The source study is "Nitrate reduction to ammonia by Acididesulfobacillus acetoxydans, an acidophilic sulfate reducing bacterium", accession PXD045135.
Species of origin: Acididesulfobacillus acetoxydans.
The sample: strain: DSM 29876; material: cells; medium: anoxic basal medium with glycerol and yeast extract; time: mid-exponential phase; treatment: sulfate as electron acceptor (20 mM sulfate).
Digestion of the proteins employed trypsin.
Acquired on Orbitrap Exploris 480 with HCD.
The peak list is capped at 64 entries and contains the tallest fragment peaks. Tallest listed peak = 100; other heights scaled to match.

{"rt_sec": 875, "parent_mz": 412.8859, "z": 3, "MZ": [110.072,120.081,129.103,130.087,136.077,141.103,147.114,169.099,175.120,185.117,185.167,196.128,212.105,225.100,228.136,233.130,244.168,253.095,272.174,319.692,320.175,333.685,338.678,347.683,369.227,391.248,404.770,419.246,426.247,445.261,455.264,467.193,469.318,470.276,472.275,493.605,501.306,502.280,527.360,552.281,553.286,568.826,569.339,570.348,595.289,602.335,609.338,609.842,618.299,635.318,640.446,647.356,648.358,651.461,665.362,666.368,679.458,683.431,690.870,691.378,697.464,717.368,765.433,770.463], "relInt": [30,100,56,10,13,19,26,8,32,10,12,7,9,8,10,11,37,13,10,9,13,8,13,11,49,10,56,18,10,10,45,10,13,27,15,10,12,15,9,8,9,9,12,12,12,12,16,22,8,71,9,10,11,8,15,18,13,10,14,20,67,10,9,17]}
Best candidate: RYVTDFPNPK
Posterior probability: 99%
Molecular formula: C57H85N15O16
Calculated monoisotopic mass: 1235.6299 Da
Error: +4.8 ppm
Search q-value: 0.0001
Precursor neutral mass: 1235.636 Da
Residues whose order the peaks leave open: R1-Y2, P7-N8
Assignments: 120.081 (imm. F) | 129.103 (y1-H2O) | 130.087 (y1-NH3) | 136.077 (imm. Y) | 147.114 (y1) | 228.136 (y4 2+) | 244.168 (y2) | 320.175 (b2) | 391.248 (a3) | 419.246 (b3) | 455.264 (y4) | 502.280 (b4-H2O) | 602.335 (y5) | 618.299 (b5-NH3) | 635.318 (b5) | 717.368 (y6)